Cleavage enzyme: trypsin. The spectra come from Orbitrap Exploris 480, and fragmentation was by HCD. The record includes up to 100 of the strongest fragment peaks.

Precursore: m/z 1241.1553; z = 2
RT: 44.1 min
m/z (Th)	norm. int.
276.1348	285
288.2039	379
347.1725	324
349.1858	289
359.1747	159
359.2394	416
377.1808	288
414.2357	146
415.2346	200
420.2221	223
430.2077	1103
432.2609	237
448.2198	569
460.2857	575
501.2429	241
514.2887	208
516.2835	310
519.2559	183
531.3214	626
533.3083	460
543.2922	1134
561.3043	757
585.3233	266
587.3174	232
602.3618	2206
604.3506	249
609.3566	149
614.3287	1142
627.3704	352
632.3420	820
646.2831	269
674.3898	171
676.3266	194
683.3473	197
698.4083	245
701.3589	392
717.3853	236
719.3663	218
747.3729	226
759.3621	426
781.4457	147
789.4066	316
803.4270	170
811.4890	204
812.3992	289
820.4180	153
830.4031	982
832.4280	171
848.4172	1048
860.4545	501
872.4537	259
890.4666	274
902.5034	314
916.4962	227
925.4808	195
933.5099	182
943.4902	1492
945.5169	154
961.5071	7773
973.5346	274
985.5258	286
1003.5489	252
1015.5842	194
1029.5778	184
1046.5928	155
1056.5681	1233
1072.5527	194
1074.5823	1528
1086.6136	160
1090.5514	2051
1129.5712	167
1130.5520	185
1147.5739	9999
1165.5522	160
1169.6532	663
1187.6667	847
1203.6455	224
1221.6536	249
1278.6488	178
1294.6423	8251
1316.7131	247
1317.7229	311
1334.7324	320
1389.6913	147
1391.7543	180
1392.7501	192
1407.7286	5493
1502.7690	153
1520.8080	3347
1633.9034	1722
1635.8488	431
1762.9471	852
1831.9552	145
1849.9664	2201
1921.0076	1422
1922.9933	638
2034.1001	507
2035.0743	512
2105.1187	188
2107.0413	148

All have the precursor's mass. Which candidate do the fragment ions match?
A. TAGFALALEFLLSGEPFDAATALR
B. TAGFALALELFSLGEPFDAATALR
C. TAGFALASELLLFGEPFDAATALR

Option C: TAGFALASELLLFGEPFDAATALR. b and y ion matches: 21 for A, 22 for B and 29 for C.

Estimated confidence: 99%
Fragment matches: internal-AGF (276.1348) | y2 (288.2039) | internal-AGFA (347.1725) | a4 (349.1858) | b4-H2O (359.1747) | y3 (359.2394) | b4 (377.1808) | a5 (420.2221) | b5-H2O (430.2077) | b5 (448.2198) | y4 (460.2857) | y5-NH3 (514.2887) | y5 (531.3214) | a6 (533.3083) | b6-H2O (543.2922) | b6 (561.3043) | y6 (602.3618) | b7-H2O (614.3287) | b7 (632.3420) | b8-H2O (701.3589) | y7 (717.3853) | b8 (719.3663) | a9 (820.4180) | b9-H2O (830.4031) | b9 (848.4172) | y17-H2O++ (916.4962) | y17++ (925.4808) | a10 (933.5099) | b10-H2O (943.4902) | b10 (961.5071) | a11 (1046.5928) | b11-H2O (1056.5681) | y10-H2O (1072.5527) | b11 (1074.5823) | y10 (1090.5514) | y11-H2O (1129.5712) | y11-NH3 (1130.5520) | y11 (1147.5739) | b12-H2O (1169.6532) | b12 (1187.6667) | y12 (1294.6423) | b13-H2O (1316.7131) | b13-H2O isotope (1317.7229) | b13 (1334.7324) | b14 (1391.7543) | b14 isotope (1392.7501) | y13 (1407.7286) | b15-H2O (1502.7690) | b15 (1520.8080) | y15 (1633.9034) | y16 (1762.9471) | y17-H2O (1831.9552) | y17 (1849.9664) | y18 (1921.0076) | y19 (2034.1001) | y20 (2105.1187)